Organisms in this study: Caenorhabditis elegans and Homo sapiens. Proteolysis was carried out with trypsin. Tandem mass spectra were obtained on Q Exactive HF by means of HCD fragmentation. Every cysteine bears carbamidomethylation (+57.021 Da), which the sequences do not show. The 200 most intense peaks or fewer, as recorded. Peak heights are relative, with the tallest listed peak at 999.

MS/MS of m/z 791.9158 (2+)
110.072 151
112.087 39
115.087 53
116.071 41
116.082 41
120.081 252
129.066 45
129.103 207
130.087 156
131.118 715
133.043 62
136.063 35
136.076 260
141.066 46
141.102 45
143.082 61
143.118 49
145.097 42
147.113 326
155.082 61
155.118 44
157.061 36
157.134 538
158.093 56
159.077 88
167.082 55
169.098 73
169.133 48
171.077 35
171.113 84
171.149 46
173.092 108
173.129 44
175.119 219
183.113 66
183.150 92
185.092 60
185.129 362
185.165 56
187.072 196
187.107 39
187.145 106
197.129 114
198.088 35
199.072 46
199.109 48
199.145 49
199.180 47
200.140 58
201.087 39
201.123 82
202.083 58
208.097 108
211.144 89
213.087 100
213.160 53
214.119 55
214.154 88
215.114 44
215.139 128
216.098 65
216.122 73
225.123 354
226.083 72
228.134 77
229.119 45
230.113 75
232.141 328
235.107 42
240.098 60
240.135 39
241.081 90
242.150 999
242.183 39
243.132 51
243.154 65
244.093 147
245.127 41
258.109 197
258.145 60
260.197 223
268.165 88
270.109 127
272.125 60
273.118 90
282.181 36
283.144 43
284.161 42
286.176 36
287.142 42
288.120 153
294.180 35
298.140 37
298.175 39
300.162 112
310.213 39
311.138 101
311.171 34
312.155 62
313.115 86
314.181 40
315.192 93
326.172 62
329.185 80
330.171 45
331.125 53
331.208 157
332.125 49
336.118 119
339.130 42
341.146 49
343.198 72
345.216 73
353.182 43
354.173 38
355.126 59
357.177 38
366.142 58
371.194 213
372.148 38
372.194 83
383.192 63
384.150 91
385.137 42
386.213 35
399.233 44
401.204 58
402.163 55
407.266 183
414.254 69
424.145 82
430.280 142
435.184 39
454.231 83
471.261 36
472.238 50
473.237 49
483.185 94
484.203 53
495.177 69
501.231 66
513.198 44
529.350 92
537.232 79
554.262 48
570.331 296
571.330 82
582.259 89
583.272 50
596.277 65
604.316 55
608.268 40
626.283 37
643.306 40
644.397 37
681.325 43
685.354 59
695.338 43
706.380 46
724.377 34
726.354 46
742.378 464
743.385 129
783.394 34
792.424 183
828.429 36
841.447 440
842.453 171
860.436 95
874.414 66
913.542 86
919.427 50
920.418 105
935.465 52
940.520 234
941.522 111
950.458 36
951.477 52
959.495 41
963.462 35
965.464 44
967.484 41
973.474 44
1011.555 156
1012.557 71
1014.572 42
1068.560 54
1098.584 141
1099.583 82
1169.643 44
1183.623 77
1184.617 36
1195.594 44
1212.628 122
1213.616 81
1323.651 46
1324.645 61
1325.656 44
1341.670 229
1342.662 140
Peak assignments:
mz,ion
120.08,imm(F)
129.10,y1-H2O
130.09,y1-NH3
136.08,imm(Y)
147.11,y1
214.15,a2
225.12,b2-NH3
240.14,internal SAV-H2O
242.15,b2
243.15,b2 M+1
258.15,internal SAV
260.20,y2
272.13,internal VGD
273.12,internal NSA
313.12,internal ENS-H2O
331.13,internal ENS
336.12,internal GDY
343.20,a3
353.18,b3-H2O
371.19,b3
372.19,b3 M+1
402.16,internal ENSA
407.27,y3
483.19,internal GDYF
554.26,b5-H2O
570.33,y4
571.33,y4 M+1
626.28,b6-NH3
643.31,b6
685.35,y5
742.38,b7
743.39,b7 M+1
783.39,parent-NH3 2+
841.45,b8
842.45,b8 M+1
940.52,y8
941.52,y8 M+1
1011.56,y9
1012.56,y9 M+1
1098.58,y10
1099.58,y10 M+1
1195.59,y11-NH3
1212.63,y11
1323.65,y12-H2O
1324.65,y12-NH3
1325.66,y12-NH3 M+1
1341.67,y12
1342.66,y12 M+1
Sequence: LQENSAVVGDYFLK [fairly high]
Molecular formula: C72H111N17O23
Calculated mass: 1581.8039 Da
Error: +8.3 ppm
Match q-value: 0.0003
Protein match: Alanine--glyoxylate aminotransferase 2, mitochondrial (CELE_T09B4.8, O02158)
Organism: Caenorhabditis elegans
Measured neutral mass: 1581.817 Da
Order not shown by the fragments: L1-Q2